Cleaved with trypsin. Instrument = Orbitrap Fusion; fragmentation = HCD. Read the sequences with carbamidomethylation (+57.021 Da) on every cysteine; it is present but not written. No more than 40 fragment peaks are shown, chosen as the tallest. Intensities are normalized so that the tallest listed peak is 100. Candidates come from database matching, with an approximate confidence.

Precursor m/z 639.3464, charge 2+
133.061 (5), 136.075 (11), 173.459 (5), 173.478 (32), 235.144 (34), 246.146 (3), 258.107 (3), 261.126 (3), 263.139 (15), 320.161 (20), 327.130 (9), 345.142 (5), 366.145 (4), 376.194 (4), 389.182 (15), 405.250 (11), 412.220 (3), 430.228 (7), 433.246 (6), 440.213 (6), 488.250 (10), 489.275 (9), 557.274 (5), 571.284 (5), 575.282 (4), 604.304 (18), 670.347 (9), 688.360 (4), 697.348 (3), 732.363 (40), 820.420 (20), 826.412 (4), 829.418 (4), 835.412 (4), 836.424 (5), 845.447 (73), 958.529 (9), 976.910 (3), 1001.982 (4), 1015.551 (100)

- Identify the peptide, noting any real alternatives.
  YVGILQDINSR
Confidence: 0.99

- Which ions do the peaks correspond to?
  Imm-Y 136.075
a2 235.144
b2 263.139
b3 320.161
y3 376.194
a4 405.250
b4 433.246
y4 489.275
y5 604.304
y6 732.363
y7 845.447
y8 958.529
y9 1015.551

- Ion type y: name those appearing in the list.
  y3, y4, y5, y6, y7, y8 and y9.

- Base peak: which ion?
  The peak at m/z 1015.551 is assigned to y9, which represents the last 9 residues (GILQDINSR), charge 1+.

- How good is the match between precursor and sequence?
  m/z calculated: 639.3461. Resulting error: +0.5 ppm.

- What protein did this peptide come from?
  G2/M transition checkpoint protein Sum2 (sum2, B6K0S5), residues 19 to 29.